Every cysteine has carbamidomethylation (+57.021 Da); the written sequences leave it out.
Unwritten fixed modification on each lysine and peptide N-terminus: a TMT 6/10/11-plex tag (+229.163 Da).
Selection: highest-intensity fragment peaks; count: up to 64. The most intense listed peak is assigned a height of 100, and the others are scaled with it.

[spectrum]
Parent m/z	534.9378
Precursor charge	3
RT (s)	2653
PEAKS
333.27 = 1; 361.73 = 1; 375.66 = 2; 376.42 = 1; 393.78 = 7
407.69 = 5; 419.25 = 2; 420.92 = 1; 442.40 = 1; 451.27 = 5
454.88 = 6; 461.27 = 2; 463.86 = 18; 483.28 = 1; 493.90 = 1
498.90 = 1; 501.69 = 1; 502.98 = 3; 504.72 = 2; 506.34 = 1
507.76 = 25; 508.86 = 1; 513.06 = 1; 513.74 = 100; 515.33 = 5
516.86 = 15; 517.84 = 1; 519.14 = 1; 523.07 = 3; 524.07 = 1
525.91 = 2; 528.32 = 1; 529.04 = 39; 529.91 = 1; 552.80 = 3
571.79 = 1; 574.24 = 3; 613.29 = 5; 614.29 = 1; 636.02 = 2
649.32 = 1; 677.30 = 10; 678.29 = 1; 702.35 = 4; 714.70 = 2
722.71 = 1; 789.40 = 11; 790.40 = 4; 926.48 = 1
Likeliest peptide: M[Oxidation]YHHSQLQGTR
How sure: 99%
Elemental formula: C65[13C]4H108N21[15N]O20S
Theoretical neutral mass: 1601.7935 Da
Mass error: -1.2 ppm
Explained intensity: 35%
Backbone bonds with an ion: 4 of 10
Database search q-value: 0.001
Species: Rattus norvegicus
Precursor neutral mass: 1601.792 Da
Stretches of unproven order: M1-H3, L7-R11
Matched peaks:
- y5, 574.24
- y6, 702.35
- y7, 789.40
- y8++, 463.86
- b3, 677.30
- b4++, 407.69
- b5++, 451.27
- b6++, 515.33
- y8-H2O++, 454.88
- precursor-H2O+++, 529.04
- b3 13C, 678.29
- y7 13C, 790.40

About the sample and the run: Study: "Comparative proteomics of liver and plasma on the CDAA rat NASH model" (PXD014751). Sample organism: Rattus norvegicus. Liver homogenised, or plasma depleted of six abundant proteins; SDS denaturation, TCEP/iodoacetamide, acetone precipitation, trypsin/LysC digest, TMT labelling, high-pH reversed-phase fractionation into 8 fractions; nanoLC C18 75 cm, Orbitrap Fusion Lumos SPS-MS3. Proteins were digested with trypsin. Recorded with CID fragmentation (instrument: Orbitrap Fusion Lumos). Fragment m/z values are accurate only to about 0.5.